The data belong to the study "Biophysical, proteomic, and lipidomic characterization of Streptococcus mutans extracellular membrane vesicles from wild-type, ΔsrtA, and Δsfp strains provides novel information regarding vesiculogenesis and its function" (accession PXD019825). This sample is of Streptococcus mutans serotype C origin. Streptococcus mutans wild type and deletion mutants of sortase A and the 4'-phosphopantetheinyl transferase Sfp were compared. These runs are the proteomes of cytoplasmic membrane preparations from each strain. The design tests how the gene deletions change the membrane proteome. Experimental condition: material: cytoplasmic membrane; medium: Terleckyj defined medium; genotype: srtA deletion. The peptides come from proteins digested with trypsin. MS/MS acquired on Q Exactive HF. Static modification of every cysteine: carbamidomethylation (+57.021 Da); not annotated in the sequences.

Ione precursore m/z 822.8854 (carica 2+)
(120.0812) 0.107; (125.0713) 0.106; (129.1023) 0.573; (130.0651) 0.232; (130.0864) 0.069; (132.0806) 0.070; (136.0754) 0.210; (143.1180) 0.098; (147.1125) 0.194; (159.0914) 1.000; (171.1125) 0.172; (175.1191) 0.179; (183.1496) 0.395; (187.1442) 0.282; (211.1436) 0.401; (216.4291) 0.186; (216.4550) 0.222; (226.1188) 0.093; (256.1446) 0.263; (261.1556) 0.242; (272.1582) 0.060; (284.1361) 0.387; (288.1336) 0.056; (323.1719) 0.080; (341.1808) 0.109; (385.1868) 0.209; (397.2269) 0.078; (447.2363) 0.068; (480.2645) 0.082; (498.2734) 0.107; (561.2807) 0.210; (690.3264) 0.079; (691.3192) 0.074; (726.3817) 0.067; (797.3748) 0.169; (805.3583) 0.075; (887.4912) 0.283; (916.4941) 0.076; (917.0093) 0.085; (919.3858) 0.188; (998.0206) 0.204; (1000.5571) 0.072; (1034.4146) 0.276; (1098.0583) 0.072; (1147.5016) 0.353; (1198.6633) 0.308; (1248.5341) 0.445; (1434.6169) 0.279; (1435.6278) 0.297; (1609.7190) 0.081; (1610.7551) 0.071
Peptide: LPWTLDNDENWNK
Confidence in the match: 99%
Modified residues: none | Calculated mass: 1643.7580 Da | Matched intensity: 57% | Bond coverage: 11 of 12 | Taxon: Streptococcus mutans | Order not shown by the fragments: L1-P2
Peaks accounted for: 129.10 (y1-H2O); 130.09 (y1-NH3); 147.11 (y1); 159.09 (imm W); 183.15 (a2); 211.14 (b2); 261.16 (y2); 288.13 (WT internal); 385.19 (PWT internal); 397.23 (b3); 447.24 (y3); 480.26 (b4-H2O); 498.27 (b4); 561.28 (y4); 690.33 (y5); 726.38 (b6); 805.36 (y6); 919.39 (y7); 1034.41 (y8); 1147.50 (y9); 1248.53 (y10); 1434.62 (y11); 1435.63 (y11 isotope)